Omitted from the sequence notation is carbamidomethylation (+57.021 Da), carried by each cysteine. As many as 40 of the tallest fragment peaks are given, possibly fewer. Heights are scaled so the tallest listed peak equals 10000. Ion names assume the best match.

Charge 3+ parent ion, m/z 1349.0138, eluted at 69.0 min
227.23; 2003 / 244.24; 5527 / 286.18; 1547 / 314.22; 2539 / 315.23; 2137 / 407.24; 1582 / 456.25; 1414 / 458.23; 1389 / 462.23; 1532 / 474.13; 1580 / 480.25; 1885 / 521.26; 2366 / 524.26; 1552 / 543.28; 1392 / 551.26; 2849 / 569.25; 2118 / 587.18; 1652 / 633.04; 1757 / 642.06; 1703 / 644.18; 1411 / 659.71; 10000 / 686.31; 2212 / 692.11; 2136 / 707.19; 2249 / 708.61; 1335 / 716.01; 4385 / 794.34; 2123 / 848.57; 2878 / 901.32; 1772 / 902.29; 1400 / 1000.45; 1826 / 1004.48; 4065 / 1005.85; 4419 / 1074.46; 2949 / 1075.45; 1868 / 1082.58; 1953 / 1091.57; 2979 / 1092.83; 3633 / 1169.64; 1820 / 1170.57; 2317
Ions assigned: y11++ 659.71 | y2 244.24 | y12++ 716.01 | y8 1004.48 | y9 1091.57 | y9-NH3 1074.46 | b16++ 848.57 | b6-H2O 551.26 | y4 521.26 | y5 707.19 | y6 794.34 | b6 569.25 | b10 1082.58 | b5-H2O 480.25 | y9-NH3 iso1 1075.45 | b11 1169.64 | b12++ 642.06 | y3 407.24
Potential peptides: {"(pyro)-QALTTALDRESIVSQVLDGDGEVAYIPESPLSWNYPK": "strong, 90%"}
Modified residues: cyclisation to pyroglutamate on the N-terminus
Formula: C181H278N44O61
Calculated mass: 4044.0004 Da
Share of listed intensity explained: 56%
Protein: Oligopeptide-binding protein AppA (appA, P42061)
Order taken from the database: Q1-A6, L7-E10, V13-V16, L17-Y25, P27-E28, P30-L31, P36-K37

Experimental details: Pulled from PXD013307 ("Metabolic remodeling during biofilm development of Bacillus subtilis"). The sample was prepared from Bacillus subtilis subsp. subtilis NCIB 3610 = ATCC 6051 = DSM 10. Experimental condition: strain: NCIB 3610; material: pellicle biofilm cells; time: 28 h. The digest was prepared with trypsin. The fragmentation method was HCD. Low-resolution MS/MS; allow 0.5 m/z on fragment masses.